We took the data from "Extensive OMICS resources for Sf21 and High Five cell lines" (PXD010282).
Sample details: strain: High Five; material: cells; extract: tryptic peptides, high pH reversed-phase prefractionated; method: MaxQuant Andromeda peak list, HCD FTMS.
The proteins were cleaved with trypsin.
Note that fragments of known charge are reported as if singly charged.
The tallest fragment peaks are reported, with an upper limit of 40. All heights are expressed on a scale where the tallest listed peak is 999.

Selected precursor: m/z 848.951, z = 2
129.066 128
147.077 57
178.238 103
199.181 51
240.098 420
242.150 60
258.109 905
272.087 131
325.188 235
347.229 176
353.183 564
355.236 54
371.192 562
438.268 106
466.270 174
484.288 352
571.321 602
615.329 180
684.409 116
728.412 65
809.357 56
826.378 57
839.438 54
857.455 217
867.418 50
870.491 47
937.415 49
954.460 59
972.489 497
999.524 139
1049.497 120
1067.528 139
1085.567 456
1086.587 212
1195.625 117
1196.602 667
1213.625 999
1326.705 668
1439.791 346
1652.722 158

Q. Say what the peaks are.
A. 347.229 [y3], 484.288 [y4], 615.329 [y5], 728.412 [y6], 857.455 [y7], 972.489 [y8], 1085.567 [y9], 1326.705 [y11], 1439.791 [y12], 258.109 [b2], 371.192 [b3], 839.438 [y7-H2O], 240.098 [b2-H2O], 353.183 [b3-H2O], 466.270 [b4-H2O], 242.150 [int. QL], 355.236 [int. QLI]

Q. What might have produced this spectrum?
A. EQLIQIDELMHSIK, probability 99%

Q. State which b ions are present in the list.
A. b2 and b3.

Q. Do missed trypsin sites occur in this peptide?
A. Count: 0.

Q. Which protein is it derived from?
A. Mitochondrial proton/calcium exchanger protein (LOC118276261, A0A2H1VBJ8, Spodoptera frugiperda), residues 606 to 619 (not unique: other genes encoding it, 1).